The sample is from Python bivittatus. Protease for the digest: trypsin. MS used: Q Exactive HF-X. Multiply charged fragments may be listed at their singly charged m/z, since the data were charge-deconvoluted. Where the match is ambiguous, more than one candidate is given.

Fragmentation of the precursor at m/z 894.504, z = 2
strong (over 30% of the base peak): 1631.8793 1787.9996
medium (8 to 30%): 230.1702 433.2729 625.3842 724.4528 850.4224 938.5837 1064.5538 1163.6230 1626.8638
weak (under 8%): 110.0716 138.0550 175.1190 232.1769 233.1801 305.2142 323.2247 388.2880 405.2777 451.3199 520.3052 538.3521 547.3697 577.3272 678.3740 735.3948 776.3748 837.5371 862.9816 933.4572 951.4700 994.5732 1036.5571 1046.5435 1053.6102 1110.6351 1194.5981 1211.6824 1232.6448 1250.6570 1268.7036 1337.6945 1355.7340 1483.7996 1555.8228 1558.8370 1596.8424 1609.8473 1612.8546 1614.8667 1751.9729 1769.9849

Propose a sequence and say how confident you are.
[TMTpro]-QSGTGDTIVSSK[TMTpro]
Chance of being right: 0.99

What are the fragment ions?
305.2142 cleaved tag | 405.2777 a1 | 433.2729 b1 | 451.3199 y1 | 520.3052 b2 | 538.3521 y2 | 577.3272 b3 | 625.3842 y3 | 678.3740 b4 | 724.4528 y4 | 735.3948 b5 | 837.5371 y5 | 850.4224 b6 | 933.4572 b7-H2O | 938.5837 y6 | 951.4700 b7 | 1036.5571 a8 | 1046.5435 b8-H2O | 1053.6102 y7 | 1064.5538 b8 | 1110.6351 y8 | 1163.6230 b9 | 1211.6824 y9 | 1232.6448 b10-H2O | 1250.6570 b10 | 1268.7036 y10 | 1337.6945 b11 | 1355.7340 y11 | 1787.9996 precursor

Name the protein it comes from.
Ribosome-releasing factor 2, mitochondrial (GFM2, A0A9F2KWJ2), residues 433 to 444.

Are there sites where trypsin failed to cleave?
Missed cleavages: none.

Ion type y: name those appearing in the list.
y1, y2, y3, y4, y5, y6, y7, y8, y9, y10 and y11.

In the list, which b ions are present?
b1, b2, b3, b4, b5, b6, b7, b8, b9, b10 and b11.